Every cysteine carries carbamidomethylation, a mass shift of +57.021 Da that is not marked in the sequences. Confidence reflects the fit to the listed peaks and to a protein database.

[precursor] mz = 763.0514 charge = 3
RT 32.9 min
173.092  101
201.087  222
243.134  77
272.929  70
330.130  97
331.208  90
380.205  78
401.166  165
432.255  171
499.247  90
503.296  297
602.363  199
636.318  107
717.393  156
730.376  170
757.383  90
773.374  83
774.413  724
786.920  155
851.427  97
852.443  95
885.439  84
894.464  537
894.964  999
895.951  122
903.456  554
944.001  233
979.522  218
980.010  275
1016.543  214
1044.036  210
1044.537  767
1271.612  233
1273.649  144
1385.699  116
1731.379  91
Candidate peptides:
#1 AQ(+0.98)EAVSQLADKQ(+0.98)LEGDVATGVR (0.95)
PTMs: deamidation on Q2 and deamidation on Q12 | Precursor error: -0.7 ppm | Protein match: Chaperonin GroEL (groL2, A0A0D8FWT3) | Position in protein: 420-441 | Protein's organism: Ferrimicrobium acidiphilum | Measured neutral mass: 2286.132 Da | Order not fixed by the main ion series: A1-Q2, S6-Q7, A9-Q12, G20-R22
Peak assignments: 173.092 = a2, 201.087 = b2, 243.134 = int(Q(+0.98)L), 330.130 = b3, 331.208 = y3, 401.166 = b4, 432.255 = y4, 503.296 = y5, 602.363 = y6, 636.318 = b12^2, 717.393 = y7, 730.376 = y14^2, 757.383 = b14^2, 774.413 = y8, 786.920 = y15^2, 885.439 = y9-H2O, 894.464 = y17^2, 894.964 = y17^2 isotope, 903.456 = y9, 944.001 = y18^2, 979.522 = y19^2, 1016.543 = y10, 1044.036 = y20^2, 1271.612 = b12

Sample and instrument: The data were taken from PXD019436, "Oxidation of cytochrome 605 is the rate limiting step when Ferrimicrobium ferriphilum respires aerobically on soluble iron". Taxon: Ferrimicrobium acidiphilum DSM 19497. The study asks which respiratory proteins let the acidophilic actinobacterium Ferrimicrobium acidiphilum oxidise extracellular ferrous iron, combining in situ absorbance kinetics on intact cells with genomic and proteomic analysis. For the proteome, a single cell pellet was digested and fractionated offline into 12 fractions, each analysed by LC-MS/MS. The digestion used trypsin. Instrument and fragmentation method: Orbitrap Fusion, HCD.